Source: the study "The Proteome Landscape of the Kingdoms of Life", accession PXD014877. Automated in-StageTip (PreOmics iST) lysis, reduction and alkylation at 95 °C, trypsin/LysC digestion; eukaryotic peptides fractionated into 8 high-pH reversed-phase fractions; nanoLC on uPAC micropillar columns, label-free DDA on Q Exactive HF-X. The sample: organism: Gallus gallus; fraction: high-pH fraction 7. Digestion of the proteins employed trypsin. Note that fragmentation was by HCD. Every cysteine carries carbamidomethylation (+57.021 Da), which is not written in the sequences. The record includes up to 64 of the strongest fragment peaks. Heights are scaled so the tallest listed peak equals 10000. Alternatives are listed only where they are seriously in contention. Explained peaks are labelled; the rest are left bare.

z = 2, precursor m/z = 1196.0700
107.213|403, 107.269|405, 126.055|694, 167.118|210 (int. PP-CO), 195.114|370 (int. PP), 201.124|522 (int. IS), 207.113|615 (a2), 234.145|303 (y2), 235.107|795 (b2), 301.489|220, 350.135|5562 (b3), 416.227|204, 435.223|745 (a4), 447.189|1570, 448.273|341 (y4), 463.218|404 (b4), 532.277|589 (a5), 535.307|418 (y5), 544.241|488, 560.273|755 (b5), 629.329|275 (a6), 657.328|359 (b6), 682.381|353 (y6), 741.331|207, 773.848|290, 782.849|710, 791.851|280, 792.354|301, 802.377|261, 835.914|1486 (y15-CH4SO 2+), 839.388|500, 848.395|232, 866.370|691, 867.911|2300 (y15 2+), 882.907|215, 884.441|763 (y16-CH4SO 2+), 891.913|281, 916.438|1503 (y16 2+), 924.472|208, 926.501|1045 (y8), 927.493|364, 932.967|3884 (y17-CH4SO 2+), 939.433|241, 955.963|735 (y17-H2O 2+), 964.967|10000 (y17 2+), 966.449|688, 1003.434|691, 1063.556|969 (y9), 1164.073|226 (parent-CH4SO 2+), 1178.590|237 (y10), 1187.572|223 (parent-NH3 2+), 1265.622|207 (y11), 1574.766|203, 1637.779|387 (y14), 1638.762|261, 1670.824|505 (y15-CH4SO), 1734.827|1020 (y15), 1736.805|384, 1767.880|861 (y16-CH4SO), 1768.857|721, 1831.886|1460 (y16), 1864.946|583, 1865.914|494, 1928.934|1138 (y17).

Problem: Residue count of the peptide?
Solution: 21 residues.

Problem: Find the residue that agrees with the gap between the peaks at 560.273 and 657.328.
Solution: They sit 97.055 apart, and that matches proline (P) (residue mass 97.053).

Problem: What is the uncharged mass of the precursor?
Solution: 2390.125 Da; that is (m/z − 1.00728) times 2.

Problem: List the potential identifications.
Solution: SFDIPPPPM[Oxidation]QSDHPFFSTISK
Est. probability: 99%
Other candidates: none